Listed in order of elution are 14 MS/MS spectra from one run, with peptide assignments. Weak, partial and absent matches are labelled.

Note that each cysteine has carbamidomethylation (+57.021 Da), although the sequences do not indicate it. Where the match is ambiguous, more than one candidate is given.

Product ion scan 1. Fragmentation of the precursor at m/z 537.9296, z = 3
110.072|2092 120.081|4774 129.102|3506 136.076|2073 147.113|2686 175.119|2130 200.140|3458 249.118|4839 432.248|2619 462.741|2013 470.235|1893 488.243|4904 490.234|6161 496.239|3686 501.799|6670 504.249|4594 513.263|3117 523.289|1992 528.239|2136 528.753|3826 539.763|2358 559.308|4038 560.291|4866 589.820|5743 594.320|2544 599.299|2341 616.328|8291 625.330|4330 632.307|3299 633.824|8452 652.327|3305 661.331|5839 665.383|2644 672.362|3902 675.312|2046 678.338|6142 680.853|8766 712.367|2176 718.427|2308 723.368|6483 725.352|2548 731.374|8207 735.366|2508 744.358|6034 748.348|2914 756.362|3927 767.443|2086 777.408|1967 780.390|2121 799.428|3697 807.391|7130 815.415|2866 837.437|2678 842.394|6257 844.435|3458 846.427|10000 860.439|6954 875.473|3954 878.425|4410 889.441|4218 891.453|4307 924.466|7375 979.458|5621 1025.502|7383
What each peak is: y12^2+ = 680.853 | y11^2+ = 616.328 | y13^2+ = 731.374 | y9^2+ = 501.799 | immonium F = 120.081 | y10^2+ = 559.308 | y6 = 718.427 | y1 = 175.119
Match: M[Oxidation]TENDGARPFVLSR via the M+3 peak
Certainty: fairly confident, 90%
Chemical formula: C67H109N21O23S | Bonds covered: 7 of 13 | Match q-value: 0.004 | Protein: Glucosidase II subunit alpha (PPAR00522_LOCUS7393, A0A7S0UX36)

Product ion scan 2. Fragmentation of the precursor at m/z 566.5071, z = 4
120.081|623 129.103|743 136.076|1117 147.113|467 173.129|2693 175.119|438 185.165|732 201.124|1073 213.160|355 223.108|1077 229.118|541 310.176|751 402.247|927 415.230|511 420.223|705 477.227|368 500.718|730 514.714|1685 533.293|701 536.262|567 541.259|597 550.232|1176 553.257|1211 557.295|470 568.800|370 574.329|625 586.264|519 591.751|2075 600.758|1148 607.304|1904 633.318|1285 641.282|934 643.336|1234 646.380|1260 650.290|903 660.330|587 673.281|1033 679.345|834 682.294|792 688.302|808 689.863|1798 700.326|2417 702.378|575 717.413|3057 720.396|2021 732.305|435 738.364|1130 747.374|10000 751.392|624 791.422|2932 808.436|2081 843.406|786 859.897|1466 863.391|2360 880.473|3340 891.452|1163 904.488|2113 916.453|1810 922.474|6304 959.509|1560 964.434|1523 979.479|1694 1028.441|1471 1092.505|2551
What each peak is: a2 = 173.129 | y5 = 700.326 | y6 = 863.391 | y7 = 964.434 | y13^2+ = 859.897 | y4 = 553.257 | immonium Y = 136.076 | b2 = 201.124 | b11-H2O^2+ = 641.282 | b11^2+ = 650.290 | y16^3+ = 688.302 | y2 = 310.176 | y1-H2O = 129.103 | y3-H2O = 420.223 | immonium F = 120.081 | y1 = 147.113
Match: TVN[Deamidated]NDHDRFQATYFDQYK
Certainty: tentative, 50%
Runners-up: TVNN[Deamidated]DHDRFQATYFDQYK, tentative, 40%; none of these, doubtful, 10%
Protein: acetate--CoA ligase (A6XGS5)

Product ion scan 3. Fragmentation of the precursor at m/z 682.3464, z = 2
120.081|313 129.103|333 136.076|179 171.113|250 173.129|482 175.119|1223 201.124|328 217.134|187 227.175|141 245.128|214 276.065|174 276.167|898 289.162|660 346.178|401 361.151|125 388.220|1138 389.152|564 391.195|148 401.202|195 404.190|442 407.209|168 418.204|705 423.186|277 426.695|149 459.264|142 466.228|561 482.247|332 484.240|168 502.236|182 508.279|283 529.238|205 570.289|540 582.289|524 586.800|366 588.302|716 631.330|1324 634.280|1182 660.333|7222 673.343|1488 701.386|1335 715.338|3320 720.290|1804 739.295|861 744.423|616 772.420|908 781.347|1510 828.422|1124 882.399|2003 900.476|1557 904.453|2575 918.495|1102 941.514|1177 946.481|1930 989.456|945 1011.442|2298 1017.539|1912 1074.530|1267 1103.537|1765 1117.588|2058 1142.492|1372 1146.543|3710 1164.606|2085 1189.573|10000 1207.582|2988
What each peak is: b11 = 1189.573 | y10-NH3 = 1146.543 | y6 = 715.338 | b9 = 946.481 | prec-H2O^2+ = 673.343 | y1 = 175.119 | y8 = 941.514 | y7 = 828.422 | a9 = 918.495 | y3 = 418.204 | y10^2+ = 582.289 | a2 = 173.129 | b2 = 201.124 | b4 = 423.186 | y4-H2O = 529.238
Match: TVAELIPAEQDR with a sodium ion in place of a proton (+21.982 Da); the site is not settled
Certainty: fairly confident, 90%
Protein: Citrate synthase (PPAR00522_LOCUS15355, A0A6U0X887)

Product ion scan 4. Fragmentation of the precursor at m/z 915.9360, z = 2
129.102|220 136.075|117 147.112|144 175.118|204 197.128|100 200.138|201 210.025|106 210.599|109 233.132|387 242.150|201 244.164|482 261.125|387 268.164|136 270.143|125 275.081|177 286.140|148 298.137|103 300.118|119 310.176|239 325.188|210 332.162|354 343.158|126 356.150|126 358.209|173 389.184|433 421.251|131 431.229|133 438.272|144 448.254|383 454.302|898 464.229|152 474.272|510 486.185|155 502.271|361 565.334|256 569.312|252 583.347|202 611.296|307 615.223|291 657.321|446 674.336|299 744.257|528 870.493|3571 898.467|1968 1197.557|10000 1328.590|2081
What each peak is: y11 = 1197.557 | y12 = 1328.590 | y4 = 454.302 | a5 = 474.272 | y2 = 244.164 | b4 = 389.184 | b2 = 261.125 | a2 = 233.132 | b5 = 502.271 | b3 = 332.162 | PSDDAE internal = 615.223 | y5-H2O = 565.334 | b6-CH4SO = 569.312 | y1-H2O = 129.102 | b4-CH4SO = 325.188 | y5 = 583.347 | LAG internal = 242.150 | PSDDA internal = 486.185 | b5-CH4SO = 438.272 | y1 = 147.112 | b3-CH4SO = 268.164 | PSD internal = 300.118 | b2-CH4SO = 197.128
Match: M[Oxidation]LAGLMPSDDAEEPLPK via the M+1 peak
Certainty: confident, 99%
Chemical formula: C78H128N18O28S2 | Bonds covered: 9 of 16 | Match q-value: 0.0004 | Protein: Uncharacterized protein (PPAR00522_LOCUS220, A0A7S0UMV4)

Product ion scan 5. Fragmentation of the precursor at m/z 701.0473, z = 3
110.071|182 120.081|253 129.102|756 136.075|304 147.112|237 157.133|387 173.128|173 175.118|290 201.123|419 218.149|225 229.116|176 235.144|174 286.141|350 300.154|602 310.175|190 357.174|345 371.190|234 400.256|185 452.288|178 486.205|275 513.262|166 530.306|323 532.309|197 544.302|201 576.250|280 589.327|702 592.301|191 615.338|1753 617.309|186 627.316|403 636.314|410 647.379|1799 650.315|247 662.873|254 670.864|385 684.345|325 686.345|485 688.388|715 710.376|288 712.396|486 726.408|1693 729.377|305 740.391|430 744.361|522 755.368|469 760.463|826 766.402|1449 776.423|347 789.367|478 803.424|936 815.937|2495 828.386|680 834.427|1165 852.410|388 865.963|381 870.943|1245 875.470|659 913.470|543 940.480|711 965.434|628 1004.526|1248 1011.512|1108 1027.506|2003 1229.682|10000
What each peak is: y10 = 1229.682 | y14^2+ = 815.937 | y5 = 647.379 | y10^2+ = 615.338 | y13^2+ = 766.402 | y8 = 1004.526 | y6 = 760.463 | b3 = 300.154 | LD-CO internal = 201.123 | a2 = 157.133 | y11-NH3^2+ = 670.864 | immonium Y = 136.075 | y1 = 175.118 | b4 = 371.190 | LD internal = 229.116
Match: ALDAVVSSQPKEDLPLYVR via the M+1 peak
Certainty: confident, 99%
Chemical formula: C94H154N24O30 | Bonds covered: 9 of 18 | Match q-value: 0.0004 | Protein: Stalled ribosome sensor GCN1-like HEAT repeats region domain-containing protein (PPAR00522_LOCUS4136, A0A7S0YBW0)

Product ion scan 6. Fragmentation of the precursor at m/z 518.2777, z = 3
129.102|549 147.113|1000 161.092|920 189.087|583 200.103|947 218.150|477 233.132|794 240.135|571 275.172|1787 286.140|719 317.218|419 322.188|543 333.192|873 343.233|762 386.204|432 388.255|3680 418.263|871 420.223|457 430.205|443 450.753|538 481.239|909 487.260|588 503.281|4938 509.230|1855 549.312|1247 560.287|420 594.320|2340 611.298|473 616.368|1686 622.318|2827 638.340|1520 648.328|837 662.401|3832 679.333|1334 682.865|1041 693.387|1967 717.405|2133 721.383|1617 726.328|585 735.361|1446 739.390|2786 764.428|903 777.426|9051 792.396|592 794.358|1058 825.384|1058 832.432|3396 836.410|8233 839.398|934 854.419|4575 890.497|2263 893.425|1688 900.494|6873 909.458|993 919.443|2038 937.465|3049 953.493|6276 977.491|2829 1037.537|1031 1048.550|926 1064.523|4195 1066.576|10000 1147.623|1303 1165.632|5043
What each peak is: y10 = 1066.576 | b8 = 836.410 | y9 = 953.493 | y11 = 1165.632 | y5 = 503.281 | y8 = 854.419 | y4 = 388.255 | b9 = 937.465 | y7 = 717.405 | b9-H2O = 919.443 | y3 = 275.172 | y6 = 616.368 | y12-H2O^2+ = 638.340 | y11-H2O = 1147.623 | y13^2+ = 682.865 | y1 = 147.113 | AQ internal = 200.103 | y10-H2O = 1048.550 | a2 = 161.092 | DLG internal = 286.140 | b2 = 189.087 | y1-H2O = 129.102 | y2 = 218.150 | SAQV internal = 386.204
Match: TSAQVLVDTIDLGAK plus a sodium ion in place of a proton (+21.982 Da), site not determined
Certainty: fairly confident, 90%
Protein: 3-hydroxyacyl-CoA dehydrogenase (PPAR00522_LOCUS4198, A0A7S0UTE4)

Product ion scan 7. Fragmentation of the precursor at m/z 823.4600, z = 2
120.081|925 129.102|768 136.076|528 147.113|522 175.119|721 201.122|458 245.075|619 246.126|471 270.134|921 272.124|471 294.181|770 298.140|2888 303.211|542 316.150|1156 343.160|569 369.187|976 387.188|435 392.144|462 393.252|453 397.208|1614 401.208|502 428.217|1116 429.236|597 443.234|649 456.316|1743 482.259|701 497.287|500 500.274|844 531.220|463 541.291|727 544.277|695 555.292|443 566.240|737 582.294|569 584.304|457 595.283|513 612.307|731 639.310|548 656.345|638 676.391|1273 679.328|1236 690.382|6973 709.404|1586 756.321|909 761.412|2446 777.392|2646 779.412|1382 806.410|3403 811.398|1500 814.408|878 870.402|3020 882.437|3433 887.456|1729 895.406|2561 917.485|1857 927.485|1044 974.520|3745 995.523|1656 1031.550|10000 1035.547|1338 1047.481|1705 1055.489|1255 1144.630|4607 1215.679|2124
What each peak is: y11 = 1031.550 | y6 = 690.382 | y12 = 1144.630 | y10 = 974.520 | b3-H2O = 298.140 | y7 = 761.412 | y13 = 1215.679 | PAEV internal = 397.208 | b3 = 316.150 | immonium F = 120.081 | b5 = 500.274 | y2 = 294.181 | y1-H2O = 129.102 | b5-H2O = 482.259 | PAEVF internal = 544.277 | b4 = 429.236 | y1 = 147.113 | TV internal = 201.122 | y3 = 393.252
Match: DTVLALGGGVAPAEVFK via the M+2 peak
Certainty: confident, 99%
Chemical formula: C75H122N18O23 | Bonds covered: 10 of 16 | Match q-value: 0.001 | Protein: oligopeptidase A (PPAR00522_LOCUS4570, A0A7S0UST3)

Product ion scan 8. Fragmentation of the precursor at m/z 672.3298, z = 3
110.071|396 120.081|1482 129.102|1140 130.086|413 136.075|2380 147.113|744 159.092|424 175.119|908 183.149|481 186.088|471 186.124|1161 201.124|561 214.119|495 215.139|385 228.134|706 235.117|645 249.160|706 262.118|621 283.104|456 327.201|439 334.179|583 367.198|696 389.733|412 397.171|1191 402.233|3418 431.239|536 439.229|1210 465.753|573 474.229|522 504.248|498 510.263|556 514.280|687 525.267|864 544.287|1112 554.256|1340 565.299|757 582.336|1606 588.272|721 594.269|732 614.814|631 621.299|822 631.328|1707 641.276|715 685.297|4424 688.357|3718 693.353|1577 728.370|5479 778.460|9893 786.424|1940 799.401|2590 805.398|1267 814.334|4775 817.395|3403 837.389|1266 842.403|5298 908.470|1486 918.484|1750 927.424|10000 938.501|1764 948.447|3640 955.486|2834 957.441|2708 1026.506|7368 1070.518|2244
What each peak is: y7 = 927.424 | y6 = 814.334 | y5 = 685.297 | immonium Y = 136.075 | y4 = 554.256 | y3 = 439.229 | y1 = 175.119 | b5-H2O = 588.272
Match: EYAIENGPIVLEMDTYR via the M+2 peak
Certainty: leaning, 80%
Runners-up: EYAIEN[Deamidated]GPIVLEMDTYR via the M+1 peak, doubtful, 10%
The extra dalton could be deamidation or an isotope peak.
Protein: Pyruvate dehydrogenase E1 component subunit alpha (PPAR00522_LOCUS11481, A0A7S0UY10)

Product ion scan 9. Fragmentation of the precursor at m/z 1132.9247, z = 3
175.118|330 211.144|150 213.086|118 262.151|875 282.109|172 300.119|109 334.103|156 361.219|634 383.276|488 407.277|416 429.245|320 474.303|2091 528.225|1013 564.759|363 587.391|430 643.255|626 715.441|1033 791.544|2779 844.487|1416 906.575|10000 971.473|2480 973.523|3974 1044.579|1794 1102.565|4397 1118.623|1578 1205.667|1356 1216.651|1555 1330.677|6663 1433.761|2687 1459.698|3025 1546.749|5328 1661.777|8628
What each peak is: b8 = 906.575 | y14 = 1661.777 | y11 = 1330.677 | y13 = 1546.749 | y9 = 1102.565 | y8 = 973.523 | b7 = 791.544 | y4 = 474.303 | y7 = 844.487 | b11 = 1205.667 | y6 = 715.441 | PDSLD internal = 528.225 | y2 = 262.151 | y3 = 361.219 | b3 = 383.276 | y5 = 587.391 | y1 = 175.118 | PDS-H2O internal = 282.109 | PL internal = 211.144 | DP internal = 213.086 | PDS internal = 300.119
Match: LIRPLVVDPDSLDSTLDSEDLEEEQILVSR via the M+1 peak
Certainty: confident, 99%
Chemical formula: C146H243N37O55 | Bonds covered: 16 of 29 | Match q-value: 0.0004 | Protein: Uncharacterized protein (PPAR00522_LOCUS15004, A0A7S0V5M0)

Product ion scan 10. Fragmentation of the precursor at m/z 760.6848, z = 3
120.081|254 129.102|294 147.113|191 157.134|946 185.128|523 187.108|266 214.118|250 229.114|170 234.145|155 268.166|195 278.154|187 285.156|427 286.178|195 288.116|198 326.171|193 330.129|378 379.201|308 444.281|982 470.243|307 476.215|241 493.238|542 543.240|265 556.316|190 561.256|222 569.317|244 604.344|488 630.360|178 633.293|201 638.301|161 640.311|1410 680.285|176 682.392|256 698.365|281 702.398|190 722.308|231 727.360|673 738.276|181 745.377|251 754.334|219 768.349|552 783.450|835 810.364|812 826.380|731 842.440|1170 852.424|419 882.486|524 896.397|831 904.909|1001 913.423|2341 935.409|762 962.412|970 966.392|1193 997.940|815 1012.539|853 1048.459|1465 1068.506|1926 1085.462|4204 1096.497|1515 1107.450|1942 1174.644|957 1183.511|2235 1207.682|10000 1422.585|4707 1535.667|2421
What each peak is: y12 = 1422.585 | y9 = 1085.462 | y13 = 1535.667 | y7 = 913.423 | b11 = 1096.497 | y19^2+ = 1048.459 | y5 = 640.311 | y16^2+ = 904.909 | y17^2+ = 962.412 | a2 = 157.134 | y7-NH3 = 896.397 | y18^2+ = 997.940 | y6 = 826.380 | b8-H2O = 727.360 | y13^2+ = 768.349 | y4 = 493.238 | b2 = 185.128 | y3 = 379.201 | y1-H2O = 129.102 | SV internal = 187.108 | y9^2+ = 543.240 | immonium F = 120.081 | b8 = 745.377 | y4-NH3 = 476.215 | TAD internal = 288.116 | b3 = 286.178 | b3-H2O = 268.166 | y1 = 147.113 | y2 = 278.154
Match: ALTADSSVISEVGDSWFNTMK + a sodium ion in place of a proton (+21.982 Da) (site open)
Certainty: fairly confident, 90%
Protein: pyruvate decarboxylase (PPAR00522_LOCUS19080, A0A7S0VED7)

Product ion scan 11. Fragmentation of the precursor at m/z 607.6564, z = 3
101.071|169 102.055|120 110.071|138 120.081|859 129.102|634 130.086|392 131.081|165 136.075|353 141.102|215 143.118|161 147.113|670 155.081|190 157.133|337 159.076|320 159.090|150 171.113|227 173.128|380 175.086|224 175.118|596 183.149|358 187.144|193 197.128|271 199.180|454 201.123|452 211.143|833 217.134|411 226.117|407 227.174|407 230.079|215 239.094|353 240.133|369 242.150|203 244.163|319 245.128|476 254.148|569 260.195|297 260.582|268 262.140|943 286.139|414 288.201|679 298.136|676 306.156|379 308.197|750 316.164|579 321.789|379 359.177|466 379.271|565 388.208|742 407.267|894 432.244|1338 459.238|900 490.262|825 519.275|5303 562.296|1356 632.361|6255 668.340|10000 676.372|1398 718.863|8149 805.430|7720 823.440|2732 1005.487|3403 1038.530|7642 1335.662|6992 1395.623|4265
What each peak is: y13^2+ = 668.340 | y14^2+ = 718.863 | y10 = 1038.530 | y13 = 1335.662 | y6 = 632.361 | y5 = 519.275 | b10 = 1005.487 | y16-NH3^2+ = 823.440 | y4 = 432.244 | y2 = 262.140 | y1 = 147.113 | y1-H2O = 129.102 | b3-H2O = 254.148 | IL-CO internal = 199.180 | SI internal = 201.123 | GLD internal = 286.139 | IL internal = 227.174 | y1-NH3 = 130.086 | SI-CO internal = 173.128 | b2 = 159.076 | a3 = 244.163 | GL internal = 171.113 | a2 = 131.081 | GL-CO internal = 143.118 | immonium E = 102.055
Match: ASILTPAEAEAIISGLDK, carrying a sodium ion in place of a proton (+21.982 Da) at an undetermined site
Certainty: fairly confident, 90%
Protein: argininosuccinate lyase (PPAR00522_LOCUS21119, A0A7S0VKC7)

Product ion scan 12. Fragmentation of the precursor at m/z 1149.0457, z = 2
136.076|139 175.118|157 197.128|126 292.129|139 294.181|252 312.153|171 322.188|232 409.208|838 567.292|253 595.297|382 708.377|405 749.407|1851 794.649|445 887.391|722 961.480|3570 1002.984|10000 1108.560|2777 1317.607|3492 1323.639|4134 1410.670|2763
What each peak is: y16^2+ = 1002.984 | y10 = 1323.639 | y7 = 961.480 | b11-H2O = 1317.607 | y8 = 1108.560 | y11 = 1410.670 | y5 = 749.407 | PPVD internal = 409.208 | b5-H2O = 567.292 | PPV internal = 294.181 | y2 = 322.188 | PVD internal = 312.153 | y1 = 175.118 | immonium Y = 136.076 | b2 = 292.129 | PV internal = 197.128
Match: YQPPVDWSSQFPDQWIFR via the M+1 peak
Certainty: fairly confident, 90%
Chemical formula: C110H146N26O29 | Bonds covered: 8 of 17 | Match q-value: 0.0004 | Protein: PI31 proteasome regulator N-terminal domain-containing protein (PPAR00522_LOCUS721, A0A7S0Y9I7)

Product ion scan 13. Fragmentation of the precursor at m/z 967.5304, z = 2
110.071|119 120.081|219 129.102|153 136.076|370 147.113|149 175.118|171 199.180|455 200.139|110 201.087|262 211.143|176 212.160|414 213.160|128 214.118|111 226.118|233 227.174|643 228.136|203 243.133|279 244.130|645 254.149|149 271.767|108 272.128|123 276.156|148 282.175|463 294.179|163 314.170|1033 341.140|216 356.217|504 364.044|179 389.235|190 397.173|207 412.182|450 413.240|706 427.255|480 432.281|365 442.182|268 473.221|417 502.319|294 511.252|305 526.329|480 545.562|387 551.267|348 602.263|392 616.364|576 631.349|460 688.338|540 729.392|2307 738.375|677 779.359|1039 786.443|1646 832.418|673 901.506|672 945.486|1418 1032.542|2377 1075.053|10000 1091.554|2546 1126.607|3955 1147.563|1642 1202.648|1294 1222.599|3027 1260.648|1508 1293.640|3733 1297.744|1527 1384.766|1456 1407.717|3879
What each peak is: y13 = 1293.640 | y12 = 1222.599 | y11 = 1091.554 | y8 = 786.443 | b3 = 314.170 | b4 = 413.240 | b5 = 526.329 | y4 = 432.281 | b2 = 201.087 | immonium F = 120.081 | y1-H2O = 129.102 | y1 = 147.113 | y2-H2O = 200.139
Match: AELVLLAMGFTGPEATLAK via the M+2 peak
Certainty: confident, 99%
Chemical formula: C88H146N20O26S | Bonds covered: 10 of 18 | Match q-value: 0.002

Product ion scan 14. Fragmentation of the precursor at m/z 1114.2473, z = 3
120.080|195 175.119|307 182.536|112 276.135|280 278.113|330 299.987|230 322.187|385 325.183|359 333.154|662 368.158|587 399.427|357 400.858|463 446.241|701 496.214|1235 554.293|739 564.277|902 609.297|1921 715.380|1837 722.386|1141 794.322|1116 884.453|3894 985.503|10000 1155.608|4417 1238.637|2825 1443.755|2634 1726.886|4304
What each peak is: y8 = 985.503 | y10 = 1155.608 | y16-CH4SO = 1726.886 | y7 = 884.453 | y11-CH4SO = 1238.637 | b5 = 609.297 | b4 = 496.214 | b6 = 722.386 | GFQ internal = 333.154 | b3 = 368.158 | y2 = 322.187 | PLN internal = 325.183 | NY internal = 278.113 | y1 = 175.119 | FQ internal = 276.135 | immonium F = 120.080
Match: YGFQIIPLNYNLIAVNGFM[Oxidation]GITGTYQLFR via the M+1 peak
Certainty: leaning, 70%
Runners-up: YGFQIIPLNYNLIAVN[Deamidated]GFM[Oxidation]GITGTYQLFR, doubtful, 15%; none of these, doubtful, 15%
The extra dalton could be deamidation or an isotope peak.

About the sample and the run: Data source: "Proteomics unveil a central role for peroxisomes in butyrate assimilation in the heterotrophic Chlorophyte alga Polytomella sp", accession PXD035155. The sample analysed here came from Polytomella sp. SAG 198.80. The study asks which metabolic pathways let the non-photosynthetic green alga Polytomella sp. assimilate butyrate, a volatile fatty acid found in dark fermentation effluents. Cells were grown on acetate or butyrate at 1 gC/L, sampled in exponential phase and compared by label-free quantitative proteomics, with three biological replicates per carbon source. Experimental condition: strain: SAG 198.80; material: cells; medium: HBP medium with butyrate (1 gC/L); time: exponential growth phase. enzyme=trypsin. Tandem mass spectra were obtained on Q Exactive HF.